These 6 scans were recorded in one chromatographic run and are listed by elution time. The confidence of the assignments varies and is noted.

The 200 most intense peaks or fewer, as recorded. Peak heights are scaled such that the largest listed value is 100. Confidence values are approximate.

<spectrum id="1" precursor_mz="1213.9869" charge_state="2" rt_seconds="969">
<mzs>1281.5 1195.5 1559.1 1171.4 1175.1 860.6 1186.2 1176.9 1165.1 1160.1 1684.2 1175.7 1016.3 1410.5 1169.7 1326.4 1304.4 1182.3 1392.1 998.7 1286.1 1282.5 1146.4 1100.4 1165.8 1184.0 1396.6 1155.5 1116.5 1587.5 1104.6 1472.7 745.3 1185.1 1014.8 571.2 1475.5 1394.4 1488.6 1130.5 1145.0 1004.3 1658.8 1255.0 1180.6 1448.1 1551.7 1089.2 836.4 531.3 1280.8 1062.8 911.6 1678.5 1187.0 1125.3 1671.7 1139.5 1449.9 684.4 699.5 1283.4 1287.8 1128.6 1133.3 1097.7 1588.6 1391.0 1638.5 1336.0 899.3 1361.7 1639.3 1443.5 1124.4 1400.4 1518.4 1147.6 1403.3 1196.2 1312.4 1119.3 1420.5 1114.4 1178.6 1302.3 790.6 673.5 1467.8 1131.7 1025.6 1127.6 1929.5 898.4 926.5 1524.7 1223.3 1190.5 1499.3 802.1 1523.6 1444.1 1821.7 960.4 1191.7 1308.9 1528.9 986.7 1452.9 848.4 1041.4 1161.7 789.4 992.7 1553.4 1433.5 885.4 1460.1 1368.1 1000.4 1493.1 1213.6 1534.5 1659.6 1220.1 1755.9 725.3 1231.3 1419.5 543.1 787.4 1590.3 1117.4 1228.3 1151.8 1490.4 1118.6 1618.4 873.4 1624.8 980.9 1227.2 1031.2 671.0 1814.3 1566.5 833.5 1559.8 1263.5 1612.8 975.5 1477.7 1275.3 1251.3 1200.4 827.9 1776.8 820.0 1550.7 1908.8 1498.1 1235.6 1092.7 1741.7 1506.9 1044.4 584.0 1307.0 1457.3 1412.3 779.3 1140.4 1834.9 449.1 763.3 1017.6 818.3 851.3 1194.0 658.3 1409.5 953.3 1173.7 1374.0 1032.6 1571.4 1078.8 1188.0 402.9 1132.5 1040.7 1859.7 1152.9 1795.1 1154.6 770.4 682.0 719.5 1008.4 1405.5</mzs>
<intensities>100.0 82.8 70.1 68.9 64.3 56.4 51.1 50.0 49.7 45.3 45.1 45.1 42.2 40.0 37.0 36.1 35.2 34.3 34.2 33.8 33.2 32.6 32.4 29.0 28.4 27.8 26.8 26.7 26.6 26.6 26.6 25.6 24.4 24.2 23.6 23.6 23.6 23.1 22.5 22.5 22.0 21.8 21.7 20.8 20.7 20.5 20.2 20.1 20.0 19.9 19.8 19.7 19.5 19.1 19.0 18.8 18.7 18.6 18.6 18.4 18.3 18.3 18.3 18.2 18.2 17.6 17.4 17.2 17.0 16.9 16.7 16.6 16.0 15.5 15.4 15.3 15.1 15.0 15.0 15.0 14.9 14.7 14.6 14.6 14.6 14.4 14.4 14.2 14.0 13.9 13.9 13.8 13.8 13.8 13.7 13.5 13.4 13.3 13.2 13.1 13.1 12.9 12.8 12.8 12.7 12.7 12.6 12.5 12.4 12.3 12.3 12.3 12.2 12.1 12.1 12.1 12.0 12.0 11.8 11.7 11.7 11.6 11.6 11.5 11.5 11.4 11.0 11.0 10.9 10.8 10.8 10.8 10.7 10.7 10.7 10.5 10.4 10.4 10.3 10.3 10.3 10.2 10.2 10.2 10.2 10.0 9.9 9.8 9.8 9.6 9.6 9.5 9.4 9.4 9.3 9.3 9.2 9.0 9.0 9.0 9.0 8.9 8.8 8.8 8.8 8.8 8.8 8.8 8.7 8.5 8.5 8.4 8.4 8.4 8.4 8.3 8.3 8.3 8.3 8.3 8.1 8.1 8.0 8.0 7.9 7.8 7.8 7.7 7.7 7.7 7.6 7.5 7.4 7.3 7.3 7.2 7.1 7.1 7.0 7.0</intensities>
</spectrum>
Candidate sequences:
- C(cam)ASC(cam)EHGTLEPC(cam)TATSNTNC(cam)R picked at isotope +1 - fairly high, 85%
Theoretical neutral mass: 2424.9515 Da; Bonds covered: 6 of 20; Protein: Tumor necrosis factor receptor superfamily member 6 (Fas, P25446); Order taken from the database: C1-H6, P11-T18, N19-R21
Fragment ions:
449.1 y3
1281.5 y11
1410.5 y12
1523.6 y13
1624.8 y14
745.3 b6
802.1 b7
1016.3 b9
1859.7 b17-NH3
1282.5 y11 isotope
1524.7 y13 isotope

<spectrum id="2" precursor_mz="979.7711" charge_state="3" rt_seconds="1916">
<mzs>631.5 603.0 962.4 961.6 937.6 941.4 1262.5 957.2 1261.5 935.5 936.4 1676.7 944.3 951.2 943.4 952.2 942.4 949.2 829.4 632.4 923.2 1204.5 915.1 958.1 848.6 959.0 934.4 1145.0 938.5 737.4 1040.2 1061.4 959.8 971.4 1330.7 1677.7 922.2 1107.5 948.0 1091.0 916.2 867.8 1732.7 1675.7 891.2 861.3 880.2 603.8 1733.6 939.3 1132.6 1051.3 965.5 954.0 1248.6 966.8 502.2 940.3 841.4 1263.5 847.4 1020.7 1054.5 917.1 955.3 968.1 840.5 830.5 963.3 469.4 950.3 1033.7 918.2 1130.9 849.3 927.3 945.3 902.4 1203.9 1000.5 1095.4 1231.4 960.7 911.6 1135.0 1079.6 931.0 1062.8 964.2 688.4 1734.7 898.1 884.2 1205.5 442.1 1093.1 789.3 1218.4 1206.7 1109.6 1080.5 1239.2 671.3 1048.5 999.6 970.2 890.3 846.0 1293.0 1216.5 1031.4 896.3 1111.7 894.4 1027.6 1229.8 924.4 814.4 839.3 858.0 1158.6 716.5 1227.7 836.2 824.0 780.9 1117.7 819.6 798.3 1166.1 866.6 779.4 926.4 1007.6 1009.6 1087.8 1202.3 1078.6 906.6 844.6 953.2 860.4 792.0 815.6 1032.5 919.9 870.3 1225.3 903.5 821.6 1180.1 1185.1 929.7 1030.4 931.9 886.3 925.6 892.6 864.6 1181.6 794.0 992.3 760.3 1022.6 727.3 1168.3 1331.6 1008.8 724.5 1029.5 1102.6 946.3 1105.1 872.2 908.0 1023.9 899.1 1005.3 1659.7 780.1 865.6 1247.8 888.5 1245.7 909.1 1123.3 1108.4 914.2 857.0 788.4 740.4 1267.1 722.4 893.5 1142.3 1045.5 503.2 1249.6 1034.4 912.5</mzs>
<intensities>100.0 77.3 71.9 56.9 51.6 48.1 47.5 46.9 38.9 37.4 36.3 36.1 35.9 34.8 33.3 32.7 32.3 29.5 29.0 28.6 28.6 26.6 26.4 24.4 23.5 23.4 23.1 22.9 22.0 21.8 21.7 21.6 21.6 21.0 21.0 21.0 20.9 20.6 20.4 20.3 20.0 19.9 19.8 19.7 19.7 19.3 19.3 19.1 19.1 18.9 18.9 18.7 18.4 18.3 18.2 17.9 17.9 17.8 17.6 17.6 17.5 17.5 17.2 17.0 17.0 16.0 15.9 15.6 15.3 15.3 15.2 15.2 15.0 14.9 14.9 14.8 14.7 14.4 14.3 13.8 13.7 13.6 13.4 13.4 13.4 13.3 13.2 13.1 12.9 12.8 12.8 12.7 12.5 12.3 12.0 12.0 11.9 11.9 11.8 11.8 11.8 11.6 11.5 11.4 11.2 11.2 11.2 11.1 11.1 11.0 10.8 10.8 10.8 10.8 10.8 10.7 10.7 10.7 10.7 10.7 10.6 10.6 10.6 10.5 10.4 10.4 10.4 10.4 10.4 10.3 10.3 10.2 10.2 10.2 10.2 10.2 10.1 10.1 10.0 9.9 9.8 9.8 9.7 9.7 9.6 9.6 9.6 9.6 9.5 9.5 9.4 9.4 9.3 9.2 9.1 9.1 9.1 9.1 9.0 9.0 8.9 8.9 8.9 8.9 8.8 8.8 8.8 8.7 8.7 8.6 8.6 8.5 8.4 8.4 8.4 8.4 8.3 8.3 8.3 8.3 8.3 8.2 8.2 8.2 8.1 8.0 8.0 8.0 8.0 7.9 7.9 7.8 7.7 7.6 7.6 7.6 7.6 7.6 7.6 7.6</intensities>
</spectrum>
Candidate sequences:
- GEDQTC(cam)DQAQENPSPRQLSDYELQK picked at isotope +1 - very low, 30%
Fragment ions:
902.4 y15++
966.8 y16++
934.4 b8
1005.3 b9
1262.5 b11
737.4 b13++
971.4 b17++
788.4 b7-H2O
962.4 b17-H2O++
780.9 y13++ or b14++
1263.5 b11 isotope

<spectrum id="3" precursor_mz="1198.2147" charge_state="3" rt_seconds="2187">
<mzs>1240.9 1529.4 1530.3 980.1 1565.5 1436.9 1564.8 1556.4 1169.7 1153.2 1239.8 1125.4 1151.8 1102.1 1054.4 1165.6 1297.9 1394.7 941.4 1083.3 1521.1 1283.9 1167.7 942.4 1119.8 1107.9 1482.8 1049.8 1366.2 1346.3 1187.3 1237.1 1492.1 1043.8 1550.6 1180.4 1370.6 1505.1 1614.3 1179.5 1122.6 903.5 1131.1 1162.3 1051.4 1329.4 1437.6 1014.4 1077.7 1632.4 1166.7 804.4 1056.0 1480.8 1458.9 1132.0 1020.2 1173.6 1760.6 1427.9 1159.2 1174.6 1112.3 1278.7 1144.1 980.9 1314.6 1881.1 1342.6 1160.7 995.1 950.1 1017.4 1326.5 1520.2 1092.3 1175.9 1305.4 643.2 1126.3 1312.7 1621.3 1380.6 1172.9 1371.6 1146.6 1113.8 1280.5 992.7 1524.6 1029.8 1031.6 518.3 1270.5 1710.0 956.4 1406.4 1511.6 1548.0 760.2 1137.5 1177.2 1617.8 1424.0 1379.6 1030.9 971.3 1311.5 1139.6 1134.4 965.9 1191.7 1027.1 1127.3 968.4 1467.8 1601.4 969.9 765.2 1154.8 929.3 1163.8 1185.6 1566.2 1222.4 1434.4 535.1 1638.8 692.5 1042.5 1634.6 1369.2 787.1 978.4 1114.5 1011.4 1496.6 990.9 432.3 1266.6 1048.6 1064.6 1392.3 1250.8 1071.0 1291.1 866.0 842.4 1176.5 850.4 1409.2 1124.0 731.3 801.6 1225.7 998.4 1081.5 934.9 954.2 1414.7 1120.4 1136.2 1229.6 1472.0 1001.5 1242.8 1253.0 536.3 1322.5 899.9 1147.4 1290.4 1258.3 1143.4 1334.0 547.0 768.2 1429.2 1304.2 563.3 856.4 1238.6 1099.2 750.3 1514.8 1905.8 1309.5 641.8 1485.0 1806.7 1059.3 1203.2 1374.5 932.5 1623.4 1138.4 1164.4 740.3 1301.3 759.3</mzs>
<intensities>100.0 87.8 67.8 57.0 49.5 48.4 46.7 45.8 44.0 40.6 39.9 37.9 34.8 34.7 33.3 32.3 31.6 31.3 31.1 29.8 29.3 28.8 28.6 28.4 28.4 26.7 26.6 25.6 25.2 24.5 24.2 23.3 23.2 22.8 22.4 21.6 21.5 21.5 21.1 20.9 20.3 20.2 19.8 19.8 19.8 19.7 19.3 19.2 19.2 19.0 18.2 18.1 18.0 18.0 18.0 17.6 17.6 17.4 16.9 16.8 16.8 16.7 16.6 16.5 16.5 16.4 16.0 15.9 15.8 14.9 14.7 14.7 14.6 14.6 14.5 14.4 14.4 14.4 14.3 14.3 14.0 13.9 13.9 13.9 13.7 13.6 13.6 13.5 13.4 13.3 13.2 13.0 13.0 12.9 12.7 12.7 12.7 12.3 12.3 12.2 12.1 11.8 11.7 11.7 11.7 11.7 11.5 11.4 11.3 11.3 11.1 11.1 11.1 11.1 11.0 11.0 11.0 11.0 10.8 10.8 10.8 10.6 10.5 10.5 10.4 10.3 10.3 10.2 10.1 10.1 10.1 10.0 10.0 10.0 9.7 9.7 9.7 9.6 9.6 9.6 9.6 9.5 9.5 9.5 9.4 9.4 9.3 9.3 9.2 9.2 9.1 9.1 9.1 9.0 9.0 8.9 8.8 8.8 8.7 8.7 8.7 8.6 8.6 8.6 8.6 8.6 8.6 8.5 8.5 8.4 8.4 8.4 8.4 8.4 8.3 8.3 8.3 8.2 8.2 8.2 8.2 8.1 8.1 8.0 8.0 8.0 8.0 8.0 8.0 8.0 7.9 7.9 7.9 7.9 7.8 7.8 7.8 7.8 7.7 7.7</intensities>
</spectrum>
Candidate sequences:
- NSYVAGQYDDAASYKHLNSHMNALHQGMQANR picked at isotope +1 - medium, 65%
- NSYVAGQYDDAASYKHLN(deam)SHMNALHQGMQANR - very low, 30%
A deamidated peptide is hard to tell from a heavier isotope of the unmodified one.
Protein: Glucose-6-phosphate 1-dehydrogenase X (G6pdx, Q00612)
Fragment ions (top candidate):
804.4 y7
941.4 y8
1054.4 y9
1370.6 y12
980.1 y17++
1297.9 y23++
1436.9 y25++
1529.4 y27++
1564.8 y28++
1614.3 y29++
535.1 b5
998.4 b9
1342.6 b13
1177.2 b21++
1394.7 b25++
1102.1 b30+++
1125.4 y10 or y19++
1239.8 y22++ or y11
1371.6 y12 isotope

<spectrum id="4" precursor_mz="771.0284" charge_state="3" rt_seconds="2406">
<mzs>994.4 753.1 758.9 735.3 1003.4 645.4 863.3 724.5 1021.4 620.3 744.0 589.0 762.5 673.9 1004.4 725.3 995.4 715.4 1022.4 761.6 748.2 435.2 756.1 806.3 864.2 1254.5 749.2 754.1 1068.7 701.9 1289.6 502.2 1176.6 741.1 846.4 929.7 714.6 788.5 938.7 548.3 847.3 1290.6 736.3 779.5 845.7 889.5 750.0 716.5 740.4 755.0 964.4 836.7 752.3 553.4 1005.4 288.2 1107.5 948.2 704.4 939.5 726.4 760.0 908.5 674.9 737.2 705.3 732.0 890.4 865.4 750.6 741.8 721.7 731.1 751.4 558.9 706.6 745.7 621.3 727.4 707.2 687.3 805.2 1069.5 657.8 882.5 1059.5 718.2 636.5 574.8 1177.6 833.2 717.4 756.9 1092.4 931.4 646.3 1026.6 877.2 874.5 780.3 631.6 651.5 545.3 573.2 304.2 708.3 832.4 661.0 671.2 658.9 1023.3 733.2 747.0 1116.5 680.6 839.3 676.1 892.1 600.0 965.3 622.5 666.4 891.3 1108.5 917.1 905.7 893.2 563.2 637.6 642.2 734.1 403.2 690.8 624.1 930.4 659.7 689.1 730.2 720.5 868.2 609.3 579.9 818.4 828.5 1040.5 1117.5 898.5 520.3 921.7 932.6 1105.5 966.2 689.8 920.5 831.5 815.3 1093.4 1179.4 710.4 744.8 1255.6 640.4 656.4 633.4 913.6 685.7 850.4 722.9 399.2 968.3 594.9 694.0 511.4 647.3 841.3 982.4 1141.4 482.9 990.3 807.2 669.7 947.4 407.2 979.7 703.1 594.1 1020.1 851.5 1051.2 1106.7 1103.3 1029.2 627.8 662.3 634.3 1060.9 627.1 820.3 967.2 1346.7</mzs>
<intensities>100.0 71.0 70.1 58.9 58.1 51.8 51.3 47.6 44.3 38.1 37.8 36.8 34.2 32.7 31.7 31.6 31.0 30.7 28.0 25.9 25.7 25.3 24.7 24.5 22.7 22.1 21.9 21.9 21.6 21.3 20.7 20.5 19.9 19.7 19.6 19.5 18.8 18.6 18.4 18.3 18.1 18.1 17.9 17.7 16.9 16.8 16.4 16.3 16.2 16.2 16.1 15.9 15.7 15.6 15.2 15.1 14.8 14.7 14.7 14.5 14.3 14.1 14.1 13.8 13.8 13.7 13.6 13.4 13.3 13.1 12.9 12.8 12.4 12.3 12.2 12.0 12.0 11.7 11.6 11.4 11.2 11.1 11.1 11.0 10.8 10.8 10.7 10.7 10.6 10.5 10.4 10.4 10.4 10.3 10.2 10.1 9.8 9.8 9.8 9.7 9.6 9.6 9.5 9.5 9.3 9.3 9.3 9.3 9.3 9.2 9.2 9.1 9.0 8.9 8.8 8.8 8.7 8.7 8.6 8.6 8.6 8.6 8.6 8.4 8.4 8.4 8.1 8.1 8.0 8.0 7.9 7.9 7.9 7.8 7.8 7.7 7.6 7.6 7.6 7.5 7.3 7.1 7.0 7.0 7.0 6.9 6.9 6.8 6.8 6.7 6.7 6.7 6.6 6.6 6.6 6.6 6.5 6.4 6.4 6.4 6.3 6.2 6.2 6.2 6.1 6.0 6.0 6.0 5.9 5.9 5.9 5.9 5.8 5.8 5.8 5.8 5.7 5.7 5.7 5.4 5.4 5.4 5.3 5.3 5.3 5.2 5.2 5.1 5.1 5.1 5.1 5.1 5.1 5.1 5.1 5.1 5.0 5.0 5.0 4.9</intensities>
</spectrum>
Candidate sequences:
- RLFQEGSTADALGTGADGQMER picked at isotope +1 - fairly high, 85%
Theoretical neutral mass: 2309.0706 Da; Bonds covered: 13 of 21; Protein: Interleukin-6 receptor subunit beta (Il6st, Q00560); Order taken from the database: R1-Q4, E5-S7, T8-A9, M20-R22
Fragment ions:
435.2 y3
563.2 y4
620.3 y5
735.3 y6
806.3 y7
863.3 y8
964.4 y9
1021.4 y10
661.0 y13++
747.0 y15++
545.3 b4
818.4 b7
1105.5 b10
553.4 b10++
1176.6 b11
589.0 b11++
1289.6 b12
645.4 b12++
1346.7 b13
673.9 b13++
724.5 b14++
753.1 b15++
788.5 b16++
718.2 y6-NH3
399.2 b3-H2O
715.4 b14-H2O++
744.0 b15-H2O++
874.5 b18++ or y18-H2O++
621.3 y5 isotope
736.3 y6 isotope
807.2 y7 isotope
864.2 y8 isotope
965.3 y9 isotope
1022.4 y10 isotope
1177.6 b11 isotope
1290.6 b12 isotope

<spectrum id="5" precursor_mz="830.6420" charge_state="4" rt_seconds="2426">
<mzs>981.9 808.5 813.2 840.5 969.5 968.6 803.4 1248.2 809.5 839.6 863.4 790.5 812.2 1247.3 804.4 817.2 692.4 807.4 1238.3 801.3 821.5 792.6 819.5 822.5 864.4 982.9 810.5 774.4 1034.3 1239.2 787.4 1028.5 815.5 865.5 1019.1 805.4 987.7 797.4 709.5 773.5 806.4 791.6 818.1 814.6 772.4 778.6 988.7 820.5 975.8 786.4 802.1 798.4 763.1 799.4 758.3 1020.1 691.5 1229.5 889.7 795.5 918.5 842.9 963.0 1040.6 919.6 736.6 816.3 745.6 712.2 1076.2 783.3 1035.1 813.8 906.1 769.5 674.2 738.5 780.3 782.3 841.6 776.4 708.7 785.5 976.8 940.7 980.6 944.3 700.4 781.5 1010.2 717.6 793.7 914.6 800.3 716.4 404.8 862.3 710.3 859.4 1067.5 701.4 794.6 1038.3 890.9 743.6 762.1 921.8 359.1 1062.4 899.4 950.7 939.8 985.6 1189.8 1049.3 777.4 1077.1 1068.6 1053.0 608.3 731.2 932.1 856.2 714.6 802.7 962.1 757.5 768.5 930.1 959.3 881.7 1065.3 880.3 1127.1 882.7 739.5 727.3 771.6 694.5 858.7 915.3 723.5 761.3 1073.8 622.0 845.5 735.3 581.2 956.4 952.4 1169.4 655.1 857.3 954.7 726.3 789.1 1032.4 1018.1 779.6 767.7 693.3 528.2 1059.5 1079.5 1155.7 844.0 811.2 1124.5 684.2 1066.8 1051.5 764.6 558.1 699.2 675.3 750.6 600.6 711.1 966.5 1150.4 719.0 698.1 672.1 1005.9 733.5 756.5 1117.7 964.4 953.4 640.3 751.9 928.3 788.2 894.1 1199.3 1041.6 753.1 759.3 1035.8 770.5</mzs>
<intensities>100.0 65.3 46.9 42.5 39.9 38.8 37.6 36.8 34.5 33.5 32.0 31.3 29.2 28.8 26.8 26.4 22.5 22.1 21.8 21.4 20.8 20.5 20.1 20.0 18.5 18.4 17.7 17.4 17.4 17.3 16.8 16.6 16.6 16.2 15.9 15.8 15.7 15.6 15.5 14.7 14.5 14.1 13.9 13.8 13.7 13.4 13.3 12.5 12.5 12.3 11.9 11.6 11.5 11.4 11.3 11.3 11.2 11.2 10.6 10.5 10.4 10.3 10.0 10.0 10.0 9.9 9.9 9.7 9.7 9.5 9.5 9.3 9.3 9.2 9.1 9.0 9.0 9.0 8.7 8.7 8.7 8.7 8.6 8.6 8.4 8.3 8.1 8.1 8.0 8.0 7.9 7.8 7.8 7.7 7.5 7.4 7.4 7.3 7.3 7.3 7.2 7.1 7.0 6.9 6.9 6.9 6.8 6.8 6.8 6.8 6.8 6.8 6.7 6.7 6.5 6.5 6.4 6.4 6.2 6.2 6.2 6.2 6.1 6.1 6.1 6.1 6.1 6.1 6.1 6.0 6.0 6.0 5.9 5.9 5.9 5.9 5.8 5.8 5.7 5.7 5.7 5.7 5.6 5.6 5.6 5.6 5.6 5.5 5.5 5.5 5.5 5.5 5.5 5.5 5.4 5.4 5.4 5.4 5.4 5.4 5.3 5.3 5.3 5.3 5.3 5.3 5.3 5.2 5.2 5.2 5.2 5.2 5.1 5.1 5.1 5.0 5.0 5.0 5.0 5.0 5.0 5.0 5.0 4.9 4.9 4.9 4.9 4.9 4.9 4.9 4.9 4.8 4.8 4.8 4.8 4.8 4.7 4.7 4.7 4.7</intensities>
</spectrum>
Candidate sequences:
- TVGTPIASVPGSTN(deam)TGTVPGSEKDSDPMETEEK - low, 40%
- TVGTPIASVPGSTNTGTVPGSEKDSDPMETEEK picked at isotope +1 - very low, 5%
A deamidated peptide is hard to tell from a heavier isotope of the unmodified one.
Fragment ions (top candidate):
863.4 y7
968.6 y18++
1019.1 y19++
359.1 b4
727.3 b8
980.6 b11
821.5 b18++
808.5 b9-H2O
889.7 y16++ or b20-H2O++
809.5 b9-H2O isotope
864.4 y7 isotope

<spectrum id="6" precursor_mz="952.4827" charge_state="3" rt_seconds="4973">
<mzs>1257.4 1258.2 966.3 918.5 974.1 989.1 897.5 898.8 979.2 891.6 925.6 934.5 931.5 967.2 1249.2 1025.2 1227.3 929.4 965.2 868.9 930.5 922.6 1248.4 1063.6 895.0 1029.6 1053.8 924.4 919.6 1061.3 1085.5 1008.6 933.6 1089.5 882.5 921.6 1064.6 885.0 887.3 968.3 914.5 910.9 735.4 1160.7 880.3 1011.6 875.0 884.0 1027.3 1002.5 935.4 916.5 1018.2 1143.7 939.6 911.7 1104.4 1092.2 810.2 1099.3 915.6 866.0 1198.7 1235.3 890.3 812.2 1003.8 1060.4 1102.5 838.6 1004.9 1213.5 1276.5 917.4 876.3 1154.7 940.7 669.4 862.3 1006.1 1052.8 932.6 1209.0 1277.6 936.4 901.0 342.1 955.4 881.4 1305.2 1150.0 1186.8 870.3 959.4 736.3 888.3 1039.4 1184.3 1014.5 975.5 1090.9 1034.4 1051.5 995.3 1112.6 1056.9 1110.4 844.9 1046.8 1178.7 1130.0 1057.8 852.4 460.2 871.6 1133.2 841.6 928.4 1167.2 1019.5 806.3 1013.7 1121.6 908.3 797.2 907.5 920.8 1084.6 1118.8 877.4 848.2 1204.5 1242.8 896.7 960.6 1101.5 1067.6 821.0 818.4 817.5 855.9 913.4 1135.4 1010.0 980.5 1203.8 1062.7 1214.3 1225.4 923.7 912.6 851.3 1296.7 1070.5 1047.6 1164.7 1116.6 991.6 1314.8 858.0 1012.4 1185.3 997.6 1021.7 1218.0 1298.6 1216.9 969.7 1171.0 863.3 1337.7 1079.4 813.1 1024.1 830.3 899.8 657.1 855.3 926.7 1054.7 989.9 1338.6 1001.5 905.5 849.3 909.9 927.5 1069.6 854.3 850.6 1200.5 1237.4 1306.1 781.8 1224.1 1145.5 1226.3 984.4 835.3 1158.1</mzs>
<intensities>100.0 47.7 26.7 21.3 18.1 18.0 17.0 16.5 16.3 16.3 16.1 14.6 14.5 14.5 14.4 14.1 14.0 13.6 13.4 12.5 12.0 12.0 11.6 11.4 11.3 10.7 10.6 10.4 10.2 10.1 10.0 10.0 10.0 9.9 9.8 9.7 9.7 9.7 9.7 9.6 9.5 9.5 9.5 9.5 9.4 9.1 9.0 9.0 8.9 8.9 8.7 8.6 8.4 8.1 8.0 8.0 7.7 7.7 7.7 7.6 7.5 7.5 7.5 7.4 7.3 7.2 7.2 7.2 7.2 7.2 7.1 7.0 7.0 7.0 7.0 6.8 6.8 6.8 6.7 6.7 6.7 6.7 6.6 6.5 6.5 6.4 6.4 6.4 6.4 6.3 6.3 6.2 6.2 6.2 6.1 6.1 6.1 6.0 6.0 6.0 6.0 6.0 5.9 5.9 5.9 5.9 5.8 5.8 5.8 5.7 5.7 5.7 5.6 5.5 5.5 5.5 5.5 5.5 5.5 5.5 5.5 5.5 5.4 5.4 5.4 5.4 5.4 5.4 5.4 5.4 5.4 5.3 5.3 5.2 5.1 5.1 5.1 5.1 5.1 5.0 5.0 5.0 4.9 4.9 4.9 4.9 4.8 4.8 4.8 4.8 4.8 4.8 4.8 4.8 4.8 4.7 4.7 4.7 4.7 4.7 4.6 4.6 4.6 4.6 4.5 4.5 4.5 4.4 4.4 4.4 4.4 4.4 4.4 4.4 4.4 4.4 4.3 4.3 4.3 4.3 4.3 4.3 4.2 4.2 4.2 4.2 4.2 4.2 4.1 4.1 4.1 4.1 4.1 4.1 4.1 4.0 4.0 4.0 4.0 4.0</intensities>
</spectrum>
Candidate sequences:
- NNIPYFETSAKEAINVEQAFQTIAR picked at isotope +1 - very low, 35%
- N(deam)NIPYFETSAKEAINVEQAFQTIAR - very low, 15%
- NN(deam)IPYFETSAKEAINVEQAFQTIAR - very low, 15%
- NNIPYFETSAKEAIN(deam)VEQAFQTIAR - very low, 10%
Fragment ions (top candidate):
735.4 y6
934.5 y8
1063.6 y9
895.0 y16++
989.1 y18++
1053.8 y19++
1257.4 y22++
1025.2 b18++
916.5 y8-H2O
935.4 y8 isotope
1064.6 y9 isotope

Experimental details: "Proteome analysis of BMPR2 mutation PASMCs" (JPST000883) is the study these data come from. The material is from Mus musculus. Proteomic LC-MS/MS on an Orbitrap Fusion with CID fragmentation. The sample: material: pulmonary artery smooth muscle cells; genotype: BMPR2 mutant, PERK conditional knockout; treatment: hypoxia. Proteolysis was carried out with trypsin. Note that the instrument was Orbitrap Fusion ETD. The fragment scans are low resolution (about ±0.5 m/z).